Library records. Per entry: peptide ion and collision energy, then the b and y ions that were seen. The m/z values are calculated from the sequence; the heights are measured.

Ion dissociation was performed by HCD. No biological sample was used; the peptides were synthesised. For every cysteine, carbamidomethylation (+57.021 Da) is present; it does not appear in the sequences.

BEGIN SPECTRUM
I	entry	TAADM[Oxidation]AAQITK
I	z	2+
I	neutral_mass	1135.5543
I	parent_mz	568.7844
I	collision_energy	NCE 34
peak_mz;int;annotation
147.113;19;y1
173.092;100;b2
244.129;12;b3
248.160;40;y2
359.156;7;b4
361.245;22;y3
389.710;10;y7++
447.223;7;y8++
482.742;5;y9++
489.303;19;y4
506.192;2;b5
518.261;2;y10++
560.340;37;y5
577.229;4;b6
631.377;53;y6
648.266;2;b7
776.324;1;b8
778.413;26;y7
893.440;33;y8
964.477;46;y9
1035.514;5;y10
END SPECTRUM

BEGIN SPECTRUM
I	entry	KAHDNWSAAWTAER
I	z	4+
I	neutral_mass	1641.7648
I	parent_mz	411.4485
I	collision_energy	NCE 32
peak_mz;int;annotation
113.071;2;b3+++
175.119;46;y1
188.103;2;y3++
238.627;6;y4++
283.638;1;b5++
304.162;31;y2
331.666;2;y5++
337.198;3;b3
375.199;91;y3
376.677;8;b6++
420.193;16;b7++
447.211;10;b12+++
452.225;5;b4
455.712;17;b8++
476.246;100;y4
491.230;5;b9++
566.268;6;b5
662.326;14;y5
733.363;2;y6
752.347;5;b6
839.379;6;b7
910.417;12;b8
981.454;9;b9
END SPECTRUM

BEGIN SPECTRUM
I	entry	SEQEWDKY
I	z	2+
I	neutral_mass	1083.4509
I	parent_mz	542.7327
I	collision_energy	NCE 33
peak_mz;int;annotation
182.081;70;y1
217.082;100;b2
310.176;69;y2
345.140;25;b3
425.203;57;y3
434.695;4;y6++
474.183;23;b4
611.282;57;y4
740.325;40;y5
775.289;4;b6
868.384;44;y6
END SPECTRUM

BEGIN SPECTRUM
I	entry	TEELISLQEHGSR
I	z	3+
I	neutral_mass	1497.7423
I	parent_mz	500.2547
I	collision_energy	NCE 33
peak_mz;int;annotation
175.119;10;y1
228.619;4;y4++
231.098;95;b2
262.151;5;y2
319.172;28;y3
357.170;10;y6++
360.140;37;b3
413.712;26;y7++
456.231;39;y4
457.228;100;y8++
473.224;7;b4
513.770;55;y9++
570.312;19;y10++
585.274;38;y5
634.833;17;y11++
699.355;2;y12++
713.333;51;y6
826.417;23;y7
913.449;75;y8
1026.533;17;y9
1139.617;1;y10
END SPECTRUM

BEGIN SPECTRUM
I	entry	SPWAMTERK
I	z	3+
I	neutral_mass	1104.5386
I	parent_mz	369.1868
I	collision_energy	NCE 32
peak_mz;int;annotation
147.113;6;y1
152.111;10;y2++
185.092;21;b2
267.156;5;y4++
303.214;19;y2
332.676;9;y5++
368.195;16;y6++
371.171;9;b3
432.257;27;y3
442.208;9;b4
461.234;13;y7++
509.761;3;y8++
533.304;89;y4
664.345;76;y5
735.382;100;y6
921.461;20;y7
END SPECTRUM

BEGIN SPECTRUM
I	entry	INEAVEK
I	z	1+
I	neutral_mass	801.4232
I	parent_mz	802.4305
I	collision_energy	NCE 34
peak_mz;int;annotation
147.113;22;y1
228.134;62;b2
276.155;40;y2
357.177;89;b3
375.224;43;y3
428.214;100;b4
446.261;39;y4
527.282;20;b5
575.304;22;y5
656.325;9;b6
689.346;20;y6
END SPECTRUM

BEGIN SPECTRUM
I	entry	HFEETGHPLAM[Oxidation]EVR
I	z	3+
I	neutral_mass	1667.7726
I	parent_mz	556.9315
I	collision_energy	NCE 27
peak_mz;int;annotation
175.119;5;y1
274.187;27;y2
285.135;25;b2
414.177;4;b3
416.223;100;y7++
419.678;52;b7++
468.204;4;b8++
484.753;3;y8++
524.746;10;b9++
543.220;4;b4
550.265;5;y4
560.265;5;b10++
563.787;6;y10++
621.302;22;y5
628.309;5;y11++
633.782;4;b11++
644.267;3;b5
692.830;34;y12++
698.304;18;b12++
701.289;35;b6
747.838;2;b13++
766.364;48;y13++
831.439;59;y7
838.348;36;b7
END SPECTRUM

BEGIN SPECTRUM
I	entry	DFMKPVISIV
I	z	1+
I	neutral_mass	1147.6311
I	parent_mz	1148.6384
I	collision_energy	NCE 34
peak_mz;int;annotation
231.170;7;y2
263.103;100;b2
318.202;3;y3
394.143;34;b3
431.286;6;y4
522.238;12;b4
619.291;27;b5
627.408;46;y6
718.359;29;b6
755.503;16;y7
831.443;27;b7
886.543;2;y8
918.475;10;b8
1031.559;9;b9
1033.611;2;y9
END SPECTRUM